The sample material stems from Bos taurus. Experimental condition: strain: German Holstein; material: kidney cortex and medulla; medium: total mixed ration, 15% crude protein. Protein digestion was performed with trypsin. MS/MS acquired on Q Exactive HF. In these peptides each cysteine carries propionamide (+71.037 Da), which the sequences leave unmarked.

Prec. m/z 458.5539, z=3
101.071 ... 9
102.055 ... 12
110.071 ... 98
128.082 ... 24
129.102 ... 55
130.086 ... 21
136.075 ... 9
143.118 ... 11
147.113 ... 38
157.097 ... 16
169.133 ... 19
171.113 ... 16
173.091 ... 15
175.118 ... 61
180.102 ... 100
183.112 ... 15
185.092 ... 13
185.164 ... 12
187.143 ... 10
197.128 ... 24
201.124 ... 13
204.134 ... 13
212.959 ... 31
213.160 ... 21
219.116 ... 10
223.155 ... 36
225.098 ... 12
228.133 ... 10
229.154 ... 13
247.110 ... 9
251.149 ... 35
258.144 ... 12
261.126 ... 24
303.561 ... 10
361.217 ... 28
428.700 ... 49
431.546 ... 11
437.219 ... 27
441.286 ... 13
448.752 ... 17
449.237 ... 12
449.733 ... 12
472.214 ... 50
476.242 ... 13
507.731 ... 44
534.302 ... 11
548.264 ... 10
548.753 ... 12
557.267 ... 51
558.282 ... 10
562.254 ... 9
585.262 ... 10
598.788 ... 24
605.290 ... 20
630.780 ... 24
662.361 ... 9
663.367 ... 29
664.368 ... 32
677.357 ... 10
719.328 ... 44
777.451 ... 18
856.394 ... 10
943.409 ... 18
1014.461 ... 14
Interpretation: LM(ox)VASHNEDSVR (confidence 99%)
Calculated monoisotopic mass: 1372.6405 Da | Precursor mass error: -0.5 ppm | Matched intensity: 46% | Cleavages seen: 10 of 11 | Protein match: Hydroxyproline dehydrogenase (PRODH2, A6QQ74) | Position in protein: 355-366 | Precursor neutral mass: 1372.640 Da | Termini: one end was not made by the enzyme | Order not shown by the fragments: S10-V11
Fragment matches:
101.071 ... 9 "unassigned"
102.055 ... 12 "immonium E"
110.071 ... 98 "immonium H"
128.082 ... 24 "unassigned"
129.102 ... 55 "unassigned"
130.086 ... 21 "unassigned"
136.075 ... 9 "unassigned"
143.118 ... 11 "unassigned"
147.113 ... 38 "unassigned"
157.097 ... 16 "unassigned"
169.133 ... 19 "unassigned"
171.113 ... 16 "unassigned"
173.091 ... 15 "unassigned"
175.118 ... 61 "y_1"
180.102 ... 100 "unassigned"
183.112 ... 15 "unassigned"
185.092 ... 13 "unassigned"
185.164 ... 12 "unassigned"
187.143 ... 10 "unassigned"
197.128 ... 24 "b_2-CH4SO"
201.124 ... 13 "unassigned"
204.134 ... 13 "unassigned"
212.959 ... 31 "unassigned"
213.160 ... 21 "unassigned"
219.116 ... 10 "unassigned"
223.155 ... 36 "unassigned"
225.098 ... 12 "unassigned"
228.133 ... 10 "unassigned"
229.154 ... 13 "unassigned"
247.110 ... 9 "unassigned"
251.149 ... 35 "unassigned"
258.144 ... 12 "internal VAS"
261.126 ... 24 "b_2"
303.561 ... 10 "unassigned"
361.217 ... 28 "y_3"
428.700 ... 49 "y_7^2"
431.546 ... 11 "unassigned"
437.219 ... 27 "precursor-CH4SO^3"
441.286 ... 13 "unassigned"
448.752 ... 17 "unassigned"
449.237 ... 12 "unassigned"
449.733 ... 12 "unassigned"
472.214 ... 50 "y_8^2"
476.242 ... 13 "y_4"
507.731 ... 44 "y_9^2"
534.302 ... 11 "unassigned"
548.264 ... 10 "y_10-H2O^2"
548.753 ... 12 "y_10-NH3^2"
557.267 ... 51 "y_10^2"
558.282 ... 10 "unassigned"
562.254 ... 9 "unassigned"
585.262 ... 10 "unassigned"
598.788 ... 24 "y_11-CH4SO^2"
605.290 ... 20 "y_5"
630.780 ... 24 "y_11^2"
662.361 ... 9 "unassigned"
663.367 ... 29 "unassigned"
664.368 ... 32 "unassigned"
677.357 ... 10 "unassigned"
719.328 ... 44 "y_6"
777.451 ... 18 "unassigned"
856.394 ... 10 "y_7"
943.409 ... 18 "y_8"
1014.461 ... 14 "y_9"